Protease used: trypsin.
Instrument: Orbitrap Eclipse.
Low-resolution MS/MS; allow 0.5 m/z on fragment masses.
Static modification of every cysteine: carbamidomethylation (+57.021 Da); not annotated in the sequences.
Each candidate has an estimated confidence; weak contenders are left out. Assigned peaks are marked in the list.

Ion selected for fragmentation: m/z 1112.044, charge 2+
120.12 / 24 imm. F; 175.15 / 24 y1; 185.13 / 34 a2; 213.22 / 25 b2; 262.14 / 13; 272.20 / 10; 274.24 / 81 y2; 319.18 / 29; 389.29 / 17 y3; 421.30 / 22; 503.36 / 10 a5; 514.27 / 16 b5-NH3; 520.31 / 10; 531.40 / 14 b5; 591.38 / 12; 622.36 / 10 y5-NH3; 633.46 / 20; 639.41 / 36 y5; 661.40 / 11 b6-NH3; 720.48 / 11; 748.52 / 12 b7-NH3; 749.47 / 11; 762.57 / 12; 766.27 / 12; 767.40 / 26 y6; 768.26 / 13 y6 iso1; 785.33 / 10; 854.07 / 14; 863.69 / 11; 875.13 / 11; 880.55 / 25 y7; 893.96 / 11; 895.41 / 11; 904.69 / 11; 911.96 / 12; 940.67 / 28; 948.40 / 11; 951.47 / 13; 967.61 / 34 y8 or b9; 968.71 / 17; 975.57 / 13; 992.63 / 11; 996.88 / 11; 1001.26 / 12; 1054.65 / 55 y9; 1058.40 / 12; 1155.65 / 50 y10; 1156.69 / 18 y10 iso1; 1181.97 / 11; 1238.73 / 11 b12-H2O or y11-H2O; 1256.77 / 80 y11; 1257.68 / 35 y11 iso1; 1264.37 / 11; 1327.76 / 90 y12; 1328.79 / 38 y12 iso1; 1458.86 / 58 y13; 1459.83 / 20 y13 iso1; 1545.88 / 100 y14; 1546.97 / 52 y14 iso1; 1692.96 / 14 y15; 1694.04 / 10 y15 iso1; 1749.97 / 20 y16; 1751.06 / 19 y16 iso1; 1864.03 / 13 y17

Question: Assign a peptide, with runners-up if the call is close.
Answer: {"LVFNGFSMATTSSLQSYDVR": 0.99}

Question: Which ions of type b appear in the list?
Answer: b2 and b5.

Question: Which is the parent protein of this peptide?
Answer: Ubiquitin-like domain-containing protein (TGME49_278780, S8ESJ2), residues 197 to 216.

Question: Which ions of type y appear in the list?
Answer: y1, y2, y3, y5, y6, y7, y9, y10, y11, y12, y13, y14, y15, y16 and y17.

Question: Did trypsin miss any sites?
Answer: Count: 0.